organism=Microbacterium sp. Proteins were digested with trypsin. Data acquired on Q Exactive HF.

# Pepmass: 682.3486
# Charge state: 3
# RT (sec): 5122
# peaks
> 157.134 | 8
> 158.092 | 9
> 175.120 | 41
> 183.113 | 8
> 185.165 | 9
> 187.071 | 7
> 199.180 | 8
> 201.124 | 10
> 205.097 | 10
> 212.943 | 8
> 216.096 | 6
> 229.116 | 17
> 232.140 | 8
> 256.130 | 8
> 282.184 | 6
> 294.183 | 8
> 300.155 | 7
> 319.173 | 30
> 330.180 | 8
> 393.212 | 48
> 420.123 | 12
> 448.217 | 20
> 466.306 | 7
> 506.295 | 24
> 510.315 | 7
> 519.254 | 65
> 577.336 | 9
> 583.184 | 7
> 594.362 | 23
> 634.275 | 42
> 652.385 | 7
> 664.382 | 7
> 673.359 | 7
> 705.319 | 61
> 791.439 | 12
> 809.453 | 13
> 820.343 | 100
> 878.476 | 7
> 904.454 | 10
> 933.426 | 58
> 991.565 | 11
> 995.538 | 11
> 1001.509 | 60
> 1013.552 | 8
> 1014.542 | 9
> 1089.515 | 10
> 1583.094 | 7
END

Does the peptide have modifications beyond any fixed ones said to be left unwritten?
No, nothing to report.

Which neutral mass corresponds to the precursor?
2044.024 Da, from (m/z − 1.00728) × 3.

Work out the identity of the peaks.
175.120 [y1], 232.140 [y2], 319.173 [y3], 448.217 [y4], 519.254 [y5], 634.275 [y6], 705.319 [y7], 820.343 [y8], 933.426 [y9], 1089.515 [y11], 594.362 [b6], 809.453 [b8], 1013.552 [b10], 158.092 [y1-NH3], 216.096 [y4-NH3++], 393.212 [b4-NH3], 506.295 [b5-NH3], 577.336 [b6-NH3], 791.439 [b8-H2O], 995.538 [b10-H2O], 187.071 [internal DA], 205.097 [internal FG], 282.184 [internal PLA], 300.155 [internal IDA], 466.306 [internal PLALA]

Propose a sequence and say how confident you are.
  QPLALASQFGVIDADAESGR - almost certain

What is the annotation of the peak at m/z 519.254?
The signal at m/z 519.254 is annotated y5: the last 5 residues (AESGR), charge 1+.

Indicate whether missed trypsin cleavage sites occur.
No, none.

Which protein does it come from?
Glucose-1-phosphate adenylyltransferase (glgC, A0ACD4BAA2, Microbacterium maritypicum), residues 155 to 174.